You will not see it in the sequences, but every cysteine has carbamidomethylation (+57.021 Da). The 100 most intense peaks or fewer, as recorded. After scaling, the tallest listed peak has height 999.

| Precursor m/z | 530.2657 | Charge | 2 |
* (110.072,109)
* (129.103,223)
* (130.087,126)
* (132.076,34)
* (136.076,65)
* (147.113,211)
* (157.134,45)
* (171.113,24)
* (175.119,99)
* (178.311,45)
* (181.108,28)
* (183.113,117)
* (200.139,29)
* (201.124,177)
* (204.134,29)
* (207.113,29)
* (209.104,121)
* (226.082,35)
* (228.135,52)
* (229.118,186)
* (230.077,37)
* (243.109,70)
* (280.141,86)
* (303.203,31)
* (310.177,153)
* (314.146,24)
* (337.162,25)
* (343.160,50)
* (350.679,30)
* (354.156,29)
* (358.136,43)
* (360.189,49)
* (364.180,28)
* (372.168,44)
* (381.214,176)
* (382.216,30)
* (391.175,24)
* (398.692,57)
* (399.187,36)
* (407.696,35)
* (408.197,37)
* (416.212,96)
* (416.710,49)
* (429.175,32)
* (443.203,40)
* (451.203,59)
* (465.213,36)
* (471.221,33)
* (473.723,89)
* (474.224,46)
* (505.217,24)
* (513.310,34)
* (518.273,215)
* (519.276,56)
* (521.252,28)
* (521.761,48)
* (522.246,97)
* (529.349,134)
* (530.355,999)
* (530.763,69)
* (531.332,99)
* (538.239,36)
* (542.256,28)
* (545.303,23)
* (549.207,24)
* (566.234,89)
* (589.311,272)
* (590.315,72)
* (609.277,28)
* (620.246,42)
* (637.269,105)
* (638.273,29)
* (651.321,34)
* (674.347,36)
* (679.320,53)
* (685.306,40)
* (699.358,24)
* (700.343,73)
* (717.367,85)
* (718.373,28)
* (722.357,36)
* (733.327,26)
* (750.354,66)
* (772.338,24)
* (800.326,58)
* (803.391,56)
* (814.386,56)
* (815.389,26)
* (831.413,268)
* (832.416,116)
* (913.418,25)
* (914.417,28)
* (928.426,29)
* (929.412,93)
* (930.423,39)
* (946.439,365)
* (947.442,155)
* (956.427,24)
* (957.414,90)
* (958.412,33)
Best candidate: LDNQAHAYK
Match probability: 99%
Theoretical neutral mass: 1058.5145 Da
Mass error: +2.2 ppm
Intensity explained: 61%
Cleavages seen: 8 of 8
Measured neutral mass: 1058.517 Da
Residues whose order the peaks leave open: none
Peak labels: Imm-H 110.072, y1-18 129.103, y1-17 130.087, Imm-Y 136.076, y1 147.113, int(AH-28) 181.108, a2 201.124, int(AH) 209.104, b2 229.118, int(DN) 230.077, int(NQ) 243.109, int(AHA) 280.141, y2 310.177, int(NQA) 314.146, int(QAH) 337.162, b3 343.160, y6-17^2+ 350.679, int(DNQ) 358.136, int(HAY) 372.168, y3 381.214, y3 isotope 382.216, y7-17^2+ 407.696, int(QAHA) 408.197, y7^2+ 416.212, y7^2+ isotope 416.710, int(DNQA) 429.175, int(AHAY) 443.203, int(NQAH) 451.203, y8-17^2+ 465.213, b4 471.221, y8^2+ 473.723, y8^2+ isotope 474.224, y4 518.273, y4 isotope 519.276, b5 542.256, y5 589.311, y5 isotope 590.315, a6 651.321, b6 679.320, y6-17 700.343, y6 717.367, y6 isotope 718.373, a7 722.357, b7-17 733.327, b7 750.354, y7-17 814.386, y7-17 isotope 815.389, y7 831.413, y7 isotope 832.416, b8 913.418, b8 isotope 914.417, y8-18 928.426, y8-17 929.412, y8-17 isotope 930.423, y8 946.439, y8 isotope 947.442

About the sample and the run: The digesting enzyme was trypsin. Instrument and fragmentation method: Orbitrap Fusion Lumos, HCD.